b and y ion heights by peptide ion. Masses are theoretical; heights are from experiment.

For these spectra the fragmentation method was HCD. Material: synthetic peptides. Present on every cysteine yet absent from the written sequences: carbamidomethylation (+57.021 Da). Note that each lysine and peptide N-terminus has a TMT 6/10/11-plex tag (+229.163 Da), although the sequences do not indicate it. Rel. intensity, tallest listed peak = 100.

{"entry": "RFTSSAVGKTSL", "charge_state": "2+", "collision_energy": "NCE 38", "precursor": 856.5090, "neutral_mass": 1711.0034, "ms2": [[696.9218, 100, "b9++"], [386.2713, 91, "b1"], [734.4610, 84, "y5"], [790.9617, 66, "b11++"], [747.4457, 56, "b10++"], [1326.7467, 50, "y11"], [833.5294, 47, "y6"], [904.5665, 25, "y7"], [677.4395, 22, "y4"], [879.4886, 22, "b6"], [991.5985, 22, "y8"], [1179.6782, 22, "y10"], [978.5570, 19, "b7"], [1035.5785, 19, "b8"], [1078.6306, 16, "y9"], [533.3397, 12, "b2"], [721.4194, 9, "b4"], [808.4515, 9, "b5"], [219.1339, 6, "y2"], [1493.8840, 6, "b10"]]}

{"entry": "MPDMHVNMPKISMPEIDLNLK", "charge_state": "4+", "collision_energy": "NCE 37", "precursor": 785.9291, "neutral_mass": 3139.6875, "ms2": [[573.2904, 100, "b3"], [704.3309, 95, "b4"], [376.2757, 65, "y1"], [421.1985, 63, "b5++"], [603.4027, 44, "y3"], [527.7542, 42, "b7++"], [489.3598, 38, "y2"], [361.2107, 30, "b1"], [716.4868, 26, "y4"], [831.5137, 26, "y5"], [470.7328, 18, "b6++"], [841.3898, 17, "b5"], [1170.6931, 15, "y8"], [978.5839, 13, "y13++"], [920.4879, 10, "b12++"], [820.4298, 9, "b10++"], [944.5978, 9, "y6"], [593.2745, 8, "b8++"], [1101.1255, 7, "y15++"], [986.0081, 6, "b13++"], [1054.5011, 6, "b7"], [876.9718, 5, "b11++"], [940.4582, 5, "b6"], [1099.0558, 5, "b15++"], [584.9836, 4, "b11+++"], [613.9943, 4, "b12+++"], [1073.6404, 4, "y7"], [1185.5416, 4, "b8"], [1388.7656, 4, "y10"], [547.2889, 3, "b10+++"], [733.0396, 3, "b15+++"], [1044.1041, 3, "y14++"], [458.2635, 2, "b2"], [657.6745, 2, "b13+++"], [767.4423, 2, "y16+++"], [809.0766, 2, "b17+++"], [1150.6598, 2, "y16++"], [1213.1112, 2, "b17++"], [1301.7336, 2, "y9"], [585.8502, 1, "y8++"], [930.0574, 1, "y12++"], [1501.8497, 1, "y11"]]}

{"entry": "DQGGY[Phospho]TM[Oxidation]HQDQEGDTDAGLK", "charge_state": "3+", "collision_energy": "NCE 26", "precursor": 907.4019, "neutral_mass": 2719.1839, "ms2": [[858.3322, 100, "b12++"], [729.7816, 92, "b10++"], [944.3563, 82, "b14++"], [1052.3937, 74, "b16++"], [617.4184, 69, "y4"], [672.2681, 62, "b9++"], [1005.5414, 53, "y8"], [833.4930, 48, "y6"], [546.3813, 38, "y3"], [793.8109, 35, "b11++"], [1377.6696, 35, "y11"], [376.2757, 33, "y1"], [732.4453, 29, "y5"], [608.2388, 28, "b8++"], [1087.9122, 28, "b17++"], [345.1971, 27, "b1"], [1134.5840, 27, "y9"], [1262.6426, 26, "y10"], [821.8972, 25, "y13++"], [895.4149, 25, "y14++"], [1172.9650, 22, "b19++"], [1505.7281, 17, "y12"], [1078.4114, 15, "b7"], [753.3677, 14, "y12++"], [948.5200, 13, "y7"], [473.2557, 12, "b2"]]}

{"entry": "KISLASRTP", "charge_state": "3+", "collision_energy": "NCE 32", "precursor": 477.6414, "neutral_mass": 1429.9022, "ms2": [[394.2757, 100, "b3++"], [486.3363, 76, "b5++"], [294.2177, 72, "b1++"], [450.8178, 72, "b4++"], [116.0706, 69, "y1"], [350.7597, 55, "b2++"], [529.8524, 48, "b6++"], [531.2885, 45, "y5"], [644.3726, 38, "y6"], [731.4046, 34, "y7"], [217.1183, 31, "y2"], [844.4887, 28, "y8"], [460.2514, 17, "y4"], [607.9029, 10, "b7++"]]}